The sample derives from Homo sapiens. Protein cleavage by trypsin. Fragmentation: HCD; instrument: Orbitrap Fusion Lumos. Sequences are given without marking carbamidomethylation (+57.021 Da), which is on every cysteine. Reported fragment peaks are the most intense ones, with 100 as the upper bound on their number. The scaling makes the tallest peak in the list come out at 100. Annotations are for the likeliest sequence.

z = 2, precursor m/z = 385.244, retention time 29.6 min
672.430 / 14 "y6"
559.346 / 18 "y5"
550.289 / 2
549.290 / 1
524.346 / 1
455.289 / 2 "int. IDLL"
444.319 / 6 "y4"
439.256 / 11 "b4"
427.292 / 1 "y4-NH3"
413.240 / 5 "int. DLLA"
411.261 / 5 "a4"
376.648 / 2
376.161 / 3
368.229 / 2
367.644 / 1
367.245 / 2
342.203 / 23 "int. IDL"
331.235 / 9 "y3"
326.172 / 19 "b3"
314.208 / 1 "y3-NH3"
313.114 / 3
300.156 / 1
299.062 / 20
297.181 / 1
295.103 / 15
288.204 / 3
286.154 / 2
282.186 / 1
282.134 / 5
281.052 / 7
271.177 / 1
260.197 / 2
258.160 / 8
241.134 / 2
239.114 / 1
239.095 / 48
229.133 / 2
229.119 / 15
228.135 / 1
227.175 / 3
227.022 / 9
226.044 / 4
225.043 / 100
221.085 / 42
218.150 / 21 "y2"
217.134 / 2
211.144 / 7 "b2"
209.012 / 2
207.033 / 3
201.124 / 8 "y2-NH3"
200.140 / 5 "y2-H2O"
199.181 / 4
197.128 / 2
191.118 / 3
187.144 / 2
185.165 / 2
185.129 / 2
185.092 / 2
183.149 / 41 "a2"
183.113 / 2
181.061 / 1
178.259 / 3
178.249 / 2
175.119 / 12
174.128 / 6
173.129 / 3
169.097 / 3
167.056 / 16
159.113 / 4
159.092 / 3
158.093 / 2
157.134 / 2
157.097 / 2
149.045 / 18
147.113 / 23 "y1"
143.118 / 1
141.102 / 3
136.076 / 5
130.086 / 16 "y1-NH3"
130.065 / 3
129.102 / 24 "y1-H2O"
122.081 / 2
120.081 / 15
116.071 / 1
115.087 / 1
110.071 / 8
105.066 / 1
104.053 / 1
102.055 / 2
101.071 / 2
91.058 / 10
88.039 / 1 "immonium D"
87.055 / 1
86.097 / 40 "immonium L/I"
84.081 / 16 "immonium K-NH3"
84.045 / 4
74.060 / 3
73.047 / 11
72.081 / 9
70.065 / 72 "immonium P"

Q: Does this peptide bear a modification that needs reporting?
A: No modification to report.

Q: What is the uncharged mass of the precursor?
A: A neutral mass of 768.473 Da follows from (m/z − 1.00728) × 2.

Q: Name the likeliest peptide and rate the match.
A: PIDLLAK (99%)